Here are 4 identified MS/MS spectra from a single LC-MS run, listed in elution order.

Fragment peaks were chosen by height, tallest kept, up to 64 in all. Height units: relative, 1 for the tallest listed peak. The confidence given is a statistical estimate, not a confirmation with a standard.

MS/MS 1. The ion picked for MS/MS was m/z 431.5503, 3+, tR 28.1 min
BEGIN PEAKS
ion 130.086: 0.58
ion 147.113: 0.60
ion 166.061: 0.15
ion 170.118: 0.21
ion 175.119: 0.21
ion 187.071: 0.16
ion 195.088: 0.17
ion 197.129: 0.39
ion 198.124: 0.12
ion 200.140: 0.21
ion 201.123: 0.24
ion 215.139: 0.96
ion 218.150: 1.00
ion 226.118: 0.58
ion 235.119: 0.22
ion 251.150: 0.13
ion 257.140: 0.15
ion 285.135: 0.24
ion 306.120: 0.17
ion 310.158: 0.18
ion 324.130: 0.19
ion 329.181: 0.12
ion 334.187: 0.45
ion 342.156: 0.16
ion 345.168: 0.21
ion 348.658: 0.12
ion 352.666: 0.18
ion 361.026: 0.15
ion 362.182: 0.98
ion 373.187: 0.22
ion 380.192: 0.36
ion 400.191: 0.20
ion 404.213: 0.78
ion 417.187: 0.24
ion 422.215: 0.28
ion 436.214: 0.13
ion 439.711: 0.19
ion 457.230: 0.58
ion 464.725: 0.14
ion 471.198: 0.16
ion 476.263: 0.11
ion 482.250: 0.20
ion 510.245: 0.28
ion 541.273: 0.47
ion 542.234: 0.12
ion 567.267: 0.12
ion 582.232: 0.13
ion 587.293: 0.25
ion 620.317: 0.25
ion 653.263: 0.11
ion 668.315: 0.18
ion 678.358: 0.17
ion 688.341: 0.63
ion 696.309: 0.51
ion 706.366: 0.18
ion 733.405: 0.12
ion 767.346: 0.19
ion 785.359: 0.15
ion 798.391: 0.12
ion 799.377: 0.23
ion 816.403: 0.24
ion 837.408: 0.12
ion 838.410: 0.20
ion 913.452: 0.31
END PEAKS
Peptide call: EIHPQFHGEAK
Certainty: very high, 99%
Fragment matches:
BEGIN PEAKS
ion 130.086: 0.58 (y1-NH3)
ion 147.113: 0.60 (y1)
ion 166.061: 0.15 (none)
ion 170.118: 0.21 (none)
ion 175.119: 0.21 (none)
ion 187.071: 0.16 (int GE)
ion 195.088: 0.17 (int HG)
ion 197.129: 0.39 (none)
ion 198.124: 0.12 (int PQ-CO)
ion 200.140: 0.21 (y2-H2O)
ion 201.123: 0.24 (y2-NH3)
ion 215.139: 0.96 (a2)
ion 218.150: 1.00 (y2)
ion 226.118: 0.58 (int PQ)
ion 235.119: 0.22 (int HP)
ion 251.150: 0.13 (int IH)
ion 257.140: 0.15 (int FH-CO)
ion 285.135: 0.24 (int FH)
ion 306.120: 0.17 (int HGE-H2O)
ion 310.158: 0.18 (none)
ion 324.130: 0.19 (int HGE)
ion 329.181: 0.12 (y3-H2O)
ion 334.187: 0.45 (none)
ion 342.156: 0.16 (int FHG)
ion 345.168: 0.21 (none)
ion 348.658: 0.12 (none)
ion 352.666: 0.18 (none)
ion 361.026: 0.15 (none)
ion 362.182: 0.98 (b3-H2O)
ion 373.187: 0.22 (int PQF)
ion 380.192: 0.36 (b3)
ion 400.191: 0.20 (y7-NH3++)
ion 404.213: 0.78 (y4)
ion 417.187: 0.24 (none)
ion 422.215: 0.28 (none)
ion 436.214: 0.13 (b7-H2O++)
ion 439.711: 0.19 (none)
ion 457.230: 0.58 (y8++)
ion 464.725: 0.14 (b8-H2O++)
ion 471.198: 0.16 (int FHGE)
ion 476.263: 0.11 (int IHPQ)
ion 482.250: 0.20 (none)
ion 510.245: 0.28 (int HPQF)
ion 541.273: 0.47 (y5)
ion 542.234: 0.12 (none)
ion 567.267: 0.12 (int PQFHG)
ion 582.232: 0.13 (none)
ion 587.293: 0.25 (b5-H2O)
ion 620.317: 0.25 (none)
ion 653.263: 0.11 (none)
ion 668.315: 0.18 (none)
ion 678.358: 0.17 (none)
ion 688.341: 0.63 (y6)
ion 696.309: 0.51 (int PQFHGE)
ion 706.366: 0.18 (none)
ion 733.405: 0.12 (none)
ion 767.346: 0.19 (none)
ion 785.359: 0.15 (none)
ion 798.391: 0.12 (y7-H2O)
ion 799.377: 0.23 (y7-NH3)
ion 816.403: 0.24 (y7)
ion 837.408: 0.12 (none)
ion 838.410: 0.20 (none)
ion 913.452: 0.31 (y8)
END PEAKS

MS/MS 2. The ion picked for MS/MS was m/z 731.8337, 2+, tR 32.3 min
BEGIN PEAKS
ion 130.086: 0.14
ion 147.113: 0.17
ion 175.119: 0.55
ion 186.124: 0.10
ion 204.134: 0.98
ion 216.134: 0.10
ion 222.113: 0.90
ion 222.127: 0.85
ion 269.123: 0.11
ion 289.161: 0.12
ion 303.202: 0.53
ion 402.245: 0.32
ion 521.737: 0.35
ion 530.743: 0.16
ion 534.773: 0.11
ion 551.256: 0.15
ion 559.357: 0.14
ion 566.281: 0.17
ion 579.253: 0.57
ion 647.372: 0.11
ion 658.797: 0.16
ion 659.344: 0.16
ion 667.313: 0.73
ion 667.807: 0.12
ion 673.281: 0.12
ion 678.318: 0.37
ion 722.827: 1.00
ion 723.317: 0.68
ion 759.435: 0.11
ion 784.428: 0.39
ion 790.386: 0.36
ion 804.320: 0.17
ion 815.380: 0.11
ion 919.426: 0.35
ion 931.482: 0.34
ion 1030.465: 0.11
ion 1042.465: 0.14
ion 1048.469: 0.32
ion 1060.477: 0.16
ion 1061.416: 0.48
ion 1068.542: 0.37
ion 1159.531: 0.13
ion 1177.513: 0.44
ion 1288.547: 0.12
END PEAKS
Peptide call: EREEEMQELNR
Certainty: very high, 99%
Fragment matches:
BEGIN PEAKS
ion 130.086: 0.14 (none)
ion 147.113: 0.17 (none)
ion 175.119: 0.55 (y1)
ion 186.124: 0.10 (none)
ion 204.134: 0.98 (none)
ion 216.134: 0.10 (none)
ion 222.113: 0.90 (none)
ion 222.127: 0.85 (none)
ion 269.123: 0.11 (b2-NH3)
ion 289.161: 0.12 (y2)
ion 303.202: 0.53 (none)
ion 402.245: 0.32 (y3)
ion 521.737: 0.35 (none)
ion 530.743: 0.16 (none)
ion 534.773: 0.11 (none)
ion 551.256: 0.15 (none)
ion 559.357: 0.14 (none)
ion 566.281: 0.17 (none)
ion 579.253: 0.57 (none)
ion 647.372: 0.11 (none)
ion 658.797: 0.16 (y10-NH3++)
ion 659.344: 0.16 (y5)
ion 667.313: 0.73 (y10++)
ion 667.807: 0.12 (none)
ion 673.281: 0.12 (b5)
ion 678.318: 0.37 (none)
ion 722.827: 1.00 (prec-H2O++)
ion 723.317: 0.68 (prec-NH3++)
ion 759.435: 0.11 (none)
ion 784.428: 0.39 (none)
ion 790.386: 0.36 (y6)
ion 804.320: 0.17 (b6)
ion 815.380: 0.11 (none)
ion 919.426: 0.35 (y7)
ion 931.482: 0.34 (none)
ion 1030.465: 0.11 (y8-H2O)
ion 1042.465: 0.14 (none)
ion 1048.469: 0.32 (y8)
ion 1060.477: 0.16 (none)
ion 1061.416: 0.48 (b8)
ion 1068.542: 0.37 (none)
ion 1159.531: 0.13 (none)
ion 1177.513: 0.44 (y9)
ion 1288.547: 0.12 (b10)
END PEAKS

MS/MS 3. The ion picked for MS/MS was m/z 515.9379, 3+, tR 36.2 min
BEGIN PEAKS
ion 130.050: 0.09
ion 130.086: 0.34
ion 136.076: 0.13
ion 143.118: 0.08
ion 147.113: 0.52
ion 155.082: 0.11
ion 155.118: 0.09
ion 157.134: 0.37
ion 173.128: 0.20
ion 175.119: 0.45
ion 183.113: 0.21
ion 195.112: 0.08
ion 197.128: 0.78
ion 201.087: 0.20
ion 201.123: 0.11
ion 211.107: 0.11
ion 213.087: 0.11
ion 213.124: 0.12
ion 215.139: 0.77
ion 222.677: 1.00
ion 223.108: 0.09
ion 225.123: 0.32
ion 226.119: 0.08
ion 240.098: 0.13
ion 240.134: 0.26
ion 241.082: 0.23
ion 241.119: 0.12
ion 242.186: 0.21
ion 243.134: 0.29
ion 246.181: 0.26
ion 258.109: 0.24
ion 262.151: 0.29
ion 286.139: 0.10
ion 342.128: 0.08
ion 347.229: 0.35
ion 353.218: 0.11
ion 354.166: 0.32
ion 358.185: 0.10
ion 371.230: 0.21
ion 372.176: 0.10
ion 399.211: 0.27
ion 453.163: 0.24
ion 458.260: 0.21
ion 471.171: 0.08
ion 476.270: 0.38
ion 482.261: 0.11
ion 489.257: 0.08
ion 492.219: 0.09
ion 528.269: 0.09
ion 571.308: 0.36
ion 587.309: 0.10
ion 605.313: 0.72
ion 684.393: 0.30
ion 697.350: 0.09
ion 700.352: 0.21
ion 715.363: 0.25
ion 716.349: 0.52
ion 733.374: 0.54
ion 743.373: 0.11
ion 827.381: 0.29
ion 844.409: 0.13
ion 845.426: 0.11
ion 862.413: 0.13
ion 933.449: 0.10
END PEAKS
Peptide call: IKEIEAEQEETVK
Certainty: very high, 99%
Fragment matches:
BEGIN PEAKS
ion 130.050: 0.09 (none)
ion 130.086: 0.34 (y1-NH3)
ion 136.076: 0.13 (none)
ion 143.118: 0.08 (none)
ion 147.113: 0.52 (y1)
ion 155.082: 0.11 (none)
ion 155.118: 0.09 (none)
ion 157.134: 0.37 (none)
ion 173.128: 0.20 (none)
ion 175.119: 0.45 (none)
ion 183.113: 0.21 (none)
ion 195.112: 0.08 (none)
ion 197.128: 0.78 (none)
ion 201.087: 0.20 (none)
ion 201.123: 0.11 (none)
ion 211.107: 0.11 (none)
ion 213.087: 0.11 (none)
ion 213.124: 0.12 (none)
ion 215.139: 0.77 (none)
ion 222.677: 1.00 (none)
ion 223.108: 0.09 (none)
ion 225.123: 0.32 (none)
ion 226.119: 0.08 (none)
ion 240.098: 0.13 (none)
ion 240.134: 0.26 (none)
ion 241.082: 0.23 (none)
ion 241.119: 0.12 (none)
ion 242.186: 0.21 (b2)
ion 243.134: 0.29 (none)
ion 246.181: 0.26 (y2)
ion 258.109: 0.24 (none)
ion 262.151: 0.29 (none)
ion 286.139: 0.10 (none)
ion 342.128: 0.08 (none)
ion 347.229: 0.35 (y3)
ion 353.218: 0.11 (b3-H2O)
ion 354.166: 0.32 (int EIE-H2O)
ion 358.185: 0.10 (y6-H2O++)
ion 371.230: 0.21 (b3)
ion 372.176: 0.10 (int EIE)
ion 399.211: 0.27 (none)
ion 453.163: 0.24 (none)
ion 458.260: 0.21 (y4-H2O)
ion 471.171: 0.08 (none)
ion 476.270: 0.38 (y4)
ion 482.261: 0.11 (none)
ion 489.257: 0.08 (none)
ion 492.219: 0.09 (none)
ion 528.269: 0.09 (none)
ion 571.308: 0.36 (none)
ion 587.309: 0.10 (y5-H2O)
ion 605.313: 0.72 (y5)
ion 684.393: 0.30 (b6)
ion 697.350: 0.09 (none)
ion 700.352: 0.21 (b12++)
ion 715.363: 0.25 (y6-H2O)
ion 716.349: 0.52 (y6-NH3)
ion 733.374: 0.54 (y6)
ion 743.373: 0.11 (none)
ion 827.381: 0.29 (none)
ion 844.409: 0.13 (y7-H2O)
ion 845.426: 0.11 (none)
ion 862.413: 0.13 (y7)
ion 933.449: 0.10 (y8)
END PEAKS

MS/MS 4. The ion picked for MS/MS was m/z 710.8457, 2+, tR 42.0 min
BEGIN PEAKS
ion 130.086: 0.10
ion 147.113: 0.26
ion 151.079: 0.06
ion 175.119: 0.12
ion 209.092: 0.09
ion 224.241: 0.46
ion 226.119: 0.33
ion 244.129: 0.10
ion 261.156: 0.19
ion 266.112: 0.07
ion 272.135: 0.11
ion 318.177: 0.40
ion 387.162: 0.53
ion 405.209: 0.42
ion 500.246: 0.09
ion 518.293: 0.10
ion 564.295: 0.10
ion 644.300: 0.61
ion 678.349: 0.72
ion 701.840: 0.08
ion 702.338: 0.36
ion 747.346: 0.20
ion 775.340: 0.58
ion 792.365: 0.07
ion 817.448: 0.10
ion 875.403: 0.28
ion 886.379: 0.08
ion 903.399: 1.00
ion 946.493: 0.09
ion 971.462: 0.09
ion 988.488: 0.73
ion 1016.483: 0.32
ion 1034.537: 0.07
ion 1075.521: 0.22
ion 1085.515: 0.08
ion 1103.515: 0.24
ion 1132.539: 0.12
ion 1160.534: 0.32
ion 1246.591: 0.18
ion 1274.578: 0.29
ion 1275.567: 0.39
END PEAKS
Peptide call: RDDLSGMQLSGNK
Certainty: very high, 99%
Fragment matches:
BEGIN PEAKS
ion 130.086: 0.10 (y1-NH3)
ion 147.113: 0.26 (y1)
ion 151.079: 0.06 (none)
ion 175.119: 0.12 (none)
ion 209.092: 0.09 (none)
ion 224.241: 0.46 (none)
ion 226.119: 0.33 (none)
ion 244.129: 0.10 (y2-NH3)
ion 261.156: 0.19 (y2)
ion 266.112: 0.07 (none)
ion 272.135: 0.11 (b2)
ion 318.177: 0.40 (y3)
ion 387.162: 0.53 (b3)
ion 405.209: 0.42 (y4)
ion 500.246: 0.09 (b4)
ion 518.293: 0.10 (y5)
ion 564.295: 0.10 (none)
ion 644.300: 0.61 (b6)
ion 678.349: 0.72 (none)
ion 701.840: 0.08 (prec-H2O++)
ion 702.338: 0.36 (prec-NH3++)
ion 747.346: 0.20 (a7)
ion 775.340: 0.58 (b7)
ion 792.365: 0.07 (none)
ion 817.448: 0.10 (none)
ion 875.403: 0.28 (a8)
ion 886.379: 0.08 (b8-NH3)
ion 903.399: 1.00 (b8)
ion 946.493: 0.09 (none)
ion 971.462: 0.09 (none)
ion 988.488: 0.73 (a9)
ion 1016.483: 0.32 (b9)
ion 1034.537: 0.07 (y10)
ion 1075.521: 0.22 (a10)
ion 1085.515: 0.08 (none)
ion 1103.515: 0.24 (b10)
ion 1132.539: 0.12 (y11-NH3)
ion 1160.534: 0.32 (b11)
ion 1246.591: 0.18 (a12)
ion 1274.578: 0.29 (b12)
ion 1275.567: 0.39 (none)
END PEAKS

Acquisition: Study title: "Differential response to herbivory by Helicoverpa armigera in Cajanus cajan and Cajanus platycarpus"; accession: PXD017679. organism=Cajanus cajan. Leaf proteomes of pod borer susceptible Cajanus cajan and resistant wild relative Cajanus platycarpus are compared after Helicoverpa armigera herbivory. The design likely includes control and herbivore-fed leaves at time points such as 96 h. Recorded for this sample: material: leaf. Peptides were produced with trypsin as the protease. The mass spectrometer used for acquisition was Q Exactive HF.